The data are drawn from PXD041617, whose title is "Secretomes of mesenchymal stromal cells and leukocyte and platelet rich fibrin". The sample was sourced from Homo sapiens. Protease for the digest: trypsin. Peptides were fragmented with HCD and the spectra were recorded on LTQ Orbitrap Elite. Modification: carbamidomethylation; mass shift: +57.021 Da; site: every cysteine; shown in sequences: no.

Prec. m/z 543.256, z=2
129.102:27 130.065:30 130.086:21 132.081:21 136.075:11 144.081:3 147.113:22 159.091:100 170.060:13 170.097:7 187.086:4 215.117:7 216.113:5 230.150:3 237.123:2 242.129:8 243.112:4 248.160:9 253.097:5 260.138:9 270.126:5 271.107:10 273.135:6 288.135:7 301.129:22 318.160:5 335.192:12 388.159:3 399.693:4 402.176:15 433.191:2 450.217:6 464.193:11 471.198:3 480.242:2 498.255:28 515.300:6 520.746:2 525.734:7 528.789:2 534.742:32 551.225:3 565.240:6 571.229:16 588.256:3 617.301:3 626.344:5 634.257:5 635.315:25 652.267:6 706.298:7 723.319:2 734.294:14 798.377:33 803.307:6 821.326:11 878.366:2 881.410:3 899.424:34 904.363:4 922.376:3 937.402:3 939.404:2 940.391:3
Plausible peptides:
* WTYHYSTK, 99%
Modifications: none
Molecular formula: C52H68N12O14
Monoisotopic mass: 1084.4978 Da
Bond coverage: 7 of 7
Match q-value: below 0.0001
Precursor neutral mass: 1084.497 Da
Labelled peaks:
129.10 → y1-H2O
130.09 → y1-NH3
136.08 → Y immonium
147.11 → y1
159.09 → W immonium
230.15 → y2-H2O
248.16 → y2
260.14 → a2
270.13 → b2-H2O
273.14 → YH-CO internal
288.14 → b2
301.13 → YH internal
318.16 → y5++
335.19 → y3
388.16 → HYS internal
399.69 → y6++
402.18 → TYH internal
433.19 → b3-H2O
450.22 → y7++
464.19 → YHY internal
480.24 → y4-H2O
498.26 → y4
534.74 → p-NH3++
551.23 → YHYS internal
565.24 → TYHY internal
588.26 → b4
617.30 → y5-H2O
635.32 → y5
798.38 → y6
881.41 → y7-H2O
899.42 → y7
939.40 → b7